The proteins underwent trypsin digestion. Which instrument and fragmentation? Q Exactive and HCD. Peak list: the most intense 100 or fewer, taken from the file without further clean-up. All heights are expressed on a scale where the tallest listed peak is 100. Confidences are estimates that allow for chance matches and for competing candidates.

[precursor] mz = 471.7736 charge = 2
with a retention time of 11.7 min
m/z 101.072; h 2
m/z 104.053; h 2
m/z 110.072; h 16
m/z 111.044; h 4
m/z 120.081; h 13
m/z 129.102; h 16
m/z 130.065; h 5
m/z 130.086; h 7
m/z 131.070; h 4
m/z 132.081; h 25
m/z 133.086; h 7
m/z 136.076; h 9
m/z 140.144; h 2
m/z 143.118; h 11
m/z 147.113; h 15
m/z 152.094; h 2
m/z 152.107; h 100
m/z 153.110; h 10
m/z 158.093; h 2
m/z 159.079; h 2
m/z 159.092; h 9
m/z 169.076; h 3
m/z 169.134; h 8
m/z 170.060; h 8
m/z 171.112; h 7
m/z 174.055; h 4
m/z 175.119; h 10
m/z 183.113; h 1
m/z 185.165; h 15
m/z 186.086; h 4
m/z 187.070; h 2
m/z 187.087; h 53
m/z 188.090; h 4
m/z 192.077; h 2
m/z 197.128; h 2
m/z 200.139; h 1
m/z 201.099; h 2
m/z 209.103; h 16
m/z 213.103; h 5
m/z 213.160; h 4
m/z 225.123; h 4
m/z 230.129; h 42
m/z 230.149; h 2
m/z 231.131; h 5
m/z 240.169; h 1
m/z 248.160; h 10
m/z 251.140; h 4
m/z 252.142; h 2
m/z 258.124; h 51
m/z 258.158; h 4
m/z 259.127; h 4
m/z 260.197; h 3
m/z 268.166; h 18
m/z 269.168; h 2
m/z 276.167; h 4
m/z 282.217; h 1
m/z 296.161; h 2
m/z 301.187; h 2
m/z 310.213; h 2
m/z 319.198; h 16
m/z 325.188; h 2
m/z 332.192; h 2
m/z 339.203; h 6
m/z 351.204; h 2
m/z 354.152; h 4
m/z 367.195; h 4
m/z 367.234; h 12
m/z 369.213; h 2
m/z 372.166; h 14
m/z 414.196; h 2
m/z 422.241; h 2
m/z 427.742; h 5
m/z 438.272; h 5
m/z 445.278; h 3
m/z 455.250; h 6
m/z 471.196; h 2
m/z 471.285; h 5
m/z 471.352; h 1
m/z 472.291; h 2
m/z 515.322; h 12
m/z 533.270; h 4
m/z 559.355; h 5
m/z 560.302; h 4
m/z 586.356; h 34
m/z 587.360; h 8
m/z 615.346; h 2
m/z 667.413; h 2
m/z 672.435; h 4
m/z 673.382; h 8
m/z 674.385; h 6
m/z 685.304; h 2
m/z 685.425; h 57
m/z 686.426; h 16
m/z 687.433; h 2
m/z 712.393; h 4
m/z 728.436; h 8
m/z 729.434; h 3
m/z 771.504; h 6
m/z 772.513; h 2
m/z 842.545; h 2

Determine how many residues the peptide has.
Length: 8 residues.

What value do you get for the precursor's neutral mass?
In daltons, 941.533, from (m/z − 1.00728) × 2.

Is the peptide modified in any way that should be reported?
Yep: crotonylation on K5.

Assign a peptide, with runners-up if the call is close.
AWVAK[Crotonyl]ATK (0.99)

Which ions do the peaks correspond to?
y1-H2O+ at 129.102, y1-NH3+ at 130.086, y1+ at 147.113, immonium W at 159.092, a2+ at 230.129, y2-H2O+ at 230.149, a2+ iso1 at 231.131, y2+ at 248.160, b2+ at 258.124, b2+ iso1 at 259.127, y3-H2O+ at 301.187, y3+ at 319.198, internal-AK[Crotonyl]A at 339.203, internal-K[Crotonyl]AT-H2O at 351.204, internal-VAK[Crotonyl] at 367.234, internal-K[Crotonyl]AT at 369.213, y7-NH3++ at 427.742, internal-VAK[Crotonyl]A at 438.272, y4+ at 515.322, y5+ at 586.356, y5+ iso1 at 587.360, y6-H2O+ at 667.413, y6+ at 685.425, y6+ iso1 at 686.426, y6+ iso2 at 687.433

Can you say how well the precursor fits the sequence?
Compared with the calculated m/z (471.7740), the error amounts to -0.9 ppm.

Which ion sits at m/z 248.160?
That's y2+ at m/z 248.160, in other words the last 2 residues (TK), charge 1+.